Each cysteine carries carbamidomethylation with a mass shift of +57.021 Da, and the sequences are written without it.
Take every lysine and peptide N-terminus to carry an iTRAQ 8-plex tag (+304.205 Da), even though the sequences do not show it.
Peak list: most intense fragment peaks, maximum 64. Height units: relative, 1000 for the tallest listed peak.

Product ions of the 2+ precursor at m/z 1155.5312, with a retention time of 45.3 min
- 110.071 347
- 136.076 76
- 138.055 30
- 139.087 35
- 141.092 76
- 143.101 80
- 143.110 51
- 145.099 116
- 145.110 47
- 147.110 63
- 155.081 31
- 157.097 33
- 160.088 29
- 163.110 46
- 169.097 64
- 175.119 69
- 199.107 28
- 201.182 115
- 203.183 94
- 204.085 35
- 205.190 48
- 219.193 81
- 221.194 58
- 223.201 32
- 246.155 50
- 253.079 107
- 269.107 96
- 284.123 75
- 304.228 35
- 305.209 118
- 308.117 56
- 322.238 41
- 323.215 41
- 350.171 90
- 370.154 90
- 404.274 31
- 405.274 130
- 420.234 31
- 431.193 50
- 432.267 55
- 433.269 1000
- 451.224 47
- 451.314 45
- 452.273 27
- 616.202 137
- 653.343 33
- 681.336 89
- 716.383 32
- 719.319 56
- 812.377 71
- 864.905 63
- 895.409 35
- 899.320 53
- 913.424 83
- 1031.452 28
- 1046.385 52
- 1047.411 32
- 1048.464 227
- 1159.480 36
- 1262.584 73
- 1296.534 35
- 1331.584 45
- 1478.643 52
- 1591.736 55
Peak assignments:
350.171  y3
451.224  y4
719.319  y6
1262.584  y11
433.269  b1
716.383  b4
1048.464  b7
1331.584  b10
1478.643  b11
1591.736  b12
864.905  b13++
1031.452  b7-NH3
405.274  a1
155.081  internal PG
169.097  internal PA
199.107  internal TP
269.107  internal HM
284.123  internal PGE
370.154  internal HMT
431.193  internal PGEF
616.202  internal PGECGD
681.336  internal PGEFIH
110.071  imm(H)
136.076  imm(Y)
Match: QPGECGDPGEFIHMTPAY
Probability: 0.99
Other possibilities: none close
Mods: only the fixed ones
Formula: C94[13C]7H148N25[15N]O32S2
Calculated monoisotopic mass: 2309.0400 Da
Precursor error: +3.4 ppm
Explained intensity: 57%
Bond coverage: 9 of 17
Measured neutral mass: 2309.048 Da
Cleavage: one end was not made by the enzyme
Residues the ladder does not order: P2-E4, C5-D7, P8-E10, P16-Y18

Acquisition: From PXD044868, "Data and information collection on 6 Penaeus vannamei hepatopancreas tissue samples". Organism(s): Penaeus vannamei. Conditions of this sample: material: hepatopancreas; treatment: white spot syndrome virus infection; time: 12 h post infection. Enzyme: trypsin. Mass spectrometer: Q Exactive HF.